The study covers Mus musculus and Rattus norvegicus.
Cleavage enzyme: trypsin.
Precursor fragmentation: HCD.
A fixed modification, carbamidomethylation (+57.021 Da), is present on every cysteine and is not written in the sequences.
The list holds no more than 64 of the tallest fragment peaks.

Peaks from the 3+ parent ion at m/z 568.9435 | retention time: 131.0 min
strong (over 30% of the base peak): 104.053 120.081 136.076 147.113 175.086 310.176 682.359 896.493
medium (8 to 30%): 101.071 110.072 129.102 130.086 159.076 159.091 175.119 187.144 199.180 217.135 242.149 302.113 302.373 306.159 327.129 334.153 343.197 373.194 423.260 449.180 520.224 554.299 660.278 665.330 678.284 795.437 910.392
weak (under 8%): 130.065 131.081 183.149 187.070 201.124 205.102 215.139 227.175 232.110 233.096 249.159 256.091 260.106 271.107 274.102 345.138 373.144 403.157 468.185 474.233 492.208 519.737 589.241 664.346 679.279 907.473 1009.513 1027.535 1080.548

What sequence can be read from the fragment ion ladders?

Converting the precursor at m/z 568.9435 (3+) to neutral mass gives 1703.809 Da.

y ions: C-terminus first, starting mass water plus a proton (19.018):
y1 147.113: +128.095 = K
y2 310.176: +163.063 = Y
y3 423.260: +113.084 = L/I
y4 554.299: +131.039 = M
y5 682.359: +128.060 = Q
y6 795.437: +113.078 = L/I
y7 896.493: +101.056 = T
y8 1027.535: +131.042 = M
Between the last y ion and the whole peptide (MH+): 677.28 = residues not identified by this step

b series, N-terminal end first, starting from the mass of a proton (1.007):
b2 334.153: +333.146 = possibly F + W
b3 449.180: +115.027 = D
b4 520.224: +71.044 = A
b6 678.284: +158.060 = possibly A + S, or G + T
b8 910.392: +232.108 = possibly M + T

These singly charged ions give only part of the sequence: <333.146>DA<158.060>MTLQMLYK. Any L could be I.

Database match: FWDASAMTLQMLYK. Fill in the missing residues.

- FW: calculated 333.148, observed 333.146
- SA: calculated 158.069, observed 158.060
Whole peptide: calculated 1703.805 Da, measured 1703.809.

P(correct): 99%
Labelled peaks:
imm(Q) 101.07
imm(M) 104.05
imm(F) 120.08
y1-H2O 129.10
y1-NH3 130.09
int AS-CO 131.08
imm(Y) 136.08
y1 147.11
int AS 159.08
imm(W) 159.09
int DA 187.07
int TL-CO 187.14
int MT-CO 205.10
int TL 215.14
int QM-CO 232.11
int MT 233.10
int LQ 242.15
int DAS-H2O 256.09
int QM 260.11
int DAS 274.10
int WD 302.11
a2 306.16
y2 310.18
b2 334.15
int TLQ 343.20
int DASA 345.14
int LQM 373.19
y3 423.26
b3 449.18
int MTLQ 474.23
b4 520.22
y4 554.30
b5-H2O 589.24
b6-H2O 660.28
y5-NH3 665.33
b6 678.28
b6 iso1 679.28
y5 682.36
y6 795.44
y7 896.49
b8 910.39
y8-H2O 1009.51
y8 1027.54
y9-H2O 1080.55